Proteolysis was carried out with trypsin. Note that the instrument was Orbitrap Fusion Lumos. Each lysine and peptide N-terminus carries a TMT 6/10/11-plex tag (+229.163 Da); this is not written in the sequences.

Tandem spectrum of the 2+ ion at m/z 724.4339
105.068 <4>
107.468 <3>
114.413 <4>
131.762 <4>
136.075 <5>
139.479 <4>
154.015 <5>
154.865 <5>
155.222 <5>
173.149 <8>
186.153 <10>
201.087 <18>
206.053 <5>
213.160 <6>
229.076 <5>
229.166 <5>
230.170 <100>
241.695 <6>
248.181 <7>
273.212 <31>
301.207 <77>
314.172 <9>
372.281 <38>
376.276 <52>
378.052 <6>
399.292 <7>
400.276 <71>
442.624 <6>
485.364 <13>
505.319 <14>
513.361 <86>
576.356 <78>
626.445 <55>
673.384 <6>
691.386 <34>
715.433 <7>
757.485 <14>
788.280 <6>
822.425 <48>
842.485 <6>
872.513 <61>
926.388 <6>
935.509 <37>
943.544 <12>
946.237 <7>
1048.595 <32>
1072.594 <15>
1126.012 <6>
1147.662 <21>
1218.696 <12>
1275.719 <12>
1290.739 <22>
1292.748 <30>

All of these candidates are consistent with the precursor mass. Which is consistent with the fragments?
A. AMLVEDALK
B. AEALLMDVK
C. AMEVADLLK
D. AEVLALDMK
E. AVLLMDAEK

Best fit: E
Tally of matched b and y ions: 4 for A, 4 for B, 4 for C, 4 for D and 16 for E.

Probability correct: 99%
Labelled peaks:
int(AE) 201.087
int(VL) 213.160
cleaved tag 230.170
a1 273.212
b1 301.207
a2 372.281
y1 376.276
b2 400.276
a3 485.364
y2 505.319
b3 513.361
y3 576.356
b4 626.445
y4 691.386
prec-H2O 2+ 715.433
b5 757.485
y5 822.425
b6 872.513
y6 935.509
b7 943.544
y7 1048.595
b8 1072.594
y8 1147.662